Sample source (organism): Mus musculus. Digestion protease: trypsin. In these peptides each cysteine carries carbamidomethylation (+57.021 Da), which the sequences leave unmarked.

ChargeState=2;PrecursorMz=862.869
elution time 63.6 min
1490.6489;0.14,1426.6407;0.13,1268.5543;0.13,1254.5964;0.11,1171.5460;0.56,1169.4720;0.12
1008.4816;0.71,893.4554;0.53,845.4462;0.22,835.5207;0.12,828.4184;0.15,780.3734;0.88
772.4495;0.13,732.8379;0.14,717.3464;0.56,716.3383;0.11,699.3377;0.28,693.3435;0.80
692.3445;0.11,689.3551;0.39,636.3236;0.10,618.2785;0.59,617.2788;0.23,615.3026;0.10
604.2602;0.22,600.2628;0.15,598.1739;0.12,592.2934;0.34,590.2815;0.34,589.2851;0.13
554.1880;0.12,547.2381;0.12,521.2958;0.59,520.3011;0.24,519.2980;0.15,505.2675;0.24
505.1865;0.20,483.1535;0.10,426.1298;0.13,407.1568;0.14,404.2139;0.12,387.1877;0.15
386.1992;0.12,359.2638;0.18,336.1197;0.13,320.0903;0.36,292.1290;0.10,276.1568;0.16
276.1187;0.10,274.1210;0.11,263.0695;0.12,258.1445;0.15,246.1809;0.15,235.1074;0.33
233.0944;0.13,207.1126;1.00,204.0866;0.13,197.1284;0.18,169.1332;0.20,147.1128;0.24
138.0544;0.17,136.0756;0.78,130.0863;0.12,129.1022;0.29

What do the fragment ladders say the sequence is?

Precursor record: m/z 862.869 | charge 2+ | neutral mass 1723.723 Da.

Take water plus a proton (19.018) as the start and read the y series from the C-terminus:
y1 147.1128: +128.0950 = K
y2 276.1568: +129.0440 = E
y3 404.2139: +128.0571 = Q
y4 505.2675: +101.0536 = T
y5 592.2934: +87.0259 = S
y6 693.3435: +101.0501 = T
y7 780.3734: +87.0299 = S
y8 893.4554: +113.0820 = L/I
y9 1008.4816: +115.0262 = D
y10 1171.5460: +163.0644 = Y
y ion 1490.6489: +319.1029 = an unread stretch
Delta mass, final y ion to intact peptide (MH+): 234.08 = a gap that may be A + Y, or F + S, or M(+15.99) + S (this step gives no order)

b series from the N-terminal end, starting value H+ (1.007):
b2 235.1074: +234.1001 = a gap that may be A + Y, or F + S, or H + P (this step gives no order)
b3 292.1290: +57.0216 = G
b4 407.1568: +115.0278 = D
b5 554.1880: +147.0312 = M(+15.99)

Putting the steps together: {234.1001}GDM(ox)YDLSTSTQEK. This is not a full sequence. L = Leu or Ile.

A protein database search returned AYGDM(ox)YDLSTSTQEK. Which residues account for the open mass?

- AY: calculated 234.100, observed 234.1001
The peptide's calculated mass is 1723.725 Da.

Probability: 99%
Labelled peaks: y1 = 147.1128, y2 = 276.1568, y3 = 404.2139, y4 = 505.2675, y5 = 592.2934, y6 = 693.3435, y7 = 780.3734, y8 = 893.4554, y9 = 1008.4816, y10 = 1171.5460, y13 = 1490.6489, b2 = 235.1074, b3 = 292.1290, b4 = 407.1568, b5 = 554.1880, y1-H2O = 129.1022, y1-NH3 = 130.0863, y2-H2O = 258.1445, y3-H2O = 386.1992, y3-NH3 = 387.1877, y13-CH4SO = 1426.6407, b3-H2O = 274.1210, a2 = 207.1126, int DM(ox) = 263.0695, int STS = 276.1187, int GDM(ox) = 320.0903, int YGD = 336.1197, int DM(ox)Y = 426.1298, int YGDM(ox) = 483.1535, Y immonium = 136.0756